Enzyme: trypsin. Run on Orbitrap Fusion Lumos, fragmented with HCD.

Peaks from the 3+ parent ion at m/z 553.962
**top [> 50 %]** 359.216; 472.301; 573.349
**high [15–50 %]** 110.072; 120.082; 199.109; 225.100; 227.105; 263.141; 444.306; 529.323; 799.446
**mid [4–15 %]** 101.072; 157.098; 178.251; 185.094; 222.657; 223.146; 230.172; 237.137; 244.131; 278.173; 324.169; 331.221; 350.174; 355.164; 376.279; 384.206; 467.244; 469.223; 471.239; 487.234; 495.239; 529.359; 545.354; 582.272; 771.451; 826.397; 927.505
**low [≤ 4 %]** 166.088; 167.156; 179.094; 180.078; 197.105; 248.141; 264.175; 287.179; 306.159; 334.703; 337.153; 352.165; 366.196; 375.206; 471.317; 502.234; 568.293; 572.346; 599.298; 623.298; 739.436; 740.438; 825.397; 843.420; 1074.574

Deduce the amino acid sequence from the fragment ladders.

Precursor: m/z 553.962; charge: 3+; neutral mass: 1658.864 Da.

With water plus a proton (19.018) as the starting point, the y ladder from the C-terminus reads:
y1 166.088: +147.070 = F
y2 263.141: +97.053 = P
y3 350.174: +87.033 = S
y4 487.234: +137.060 = H
Difference between MH+ and the last y ion: 1172.64 = a gap (residues unknown)

The b series goes from the N-terminus, and its starting value is a proton (1.007):
b1 359.216: +358.209 = E with the terminal +229.16
b2 472.301: +113.085 = L/I
b3 573.349: +101.048 = T
b5 799.446: +226.097 = a gap (could be E + P, in either order)
b6 927.505: +128.059 = Q
b7 1074.574: +147.069 = F

Given the precursor mass, the b ion at 1074.574 and the y ion at 487.234 break bonds that are 99.07 apart: V

Combined: [TMT6plex]-ELT[226.097]QFVHSPF. These steps give only the mass of each gap. I and L are not distinguished.

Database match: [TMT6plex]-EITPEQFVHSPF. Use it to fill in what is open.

The gap of 226.097 is PE, calculated 226.095.
Peptide mass: 1658.851 Da (calculated).

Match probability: 0.99
Fragment matches: 101.07 (imm. Q), 110.07 (imm. H), 120.08 (imm. F), 157.10 (int SP-CO), 166.09 (y1), 185.09 (int SP), 197.11 (int HS-CO), 199.11 (int TP), 225.10 (int HS), 227.11 (int PE), 230.17 (whole tag), 237.14 (int VH), 263.14 (y2), 306.16 (int VHS-H2O), 324.17 (int VHS), 331.22 (a1), 337.15 (int PEQ-H2O), 350.17 (y3), 355.16 (int PEQ), 359.22 (b1), 375.21 (int QFV), 384.21 (int FVH), 444.31 (a2), 469.22 (y4-H2O), 471.24 (int FVHS), 472.30 (b2), 487.23 (y4), 502.23 (int PEQF), 545.35 (a3), 568.29 (y5-H2O), 573.35 (b3), 771.45 (a5), 799.45 (b5), 843.42 (y7-H2O), 927.51 (b6), 1074.57 (b7)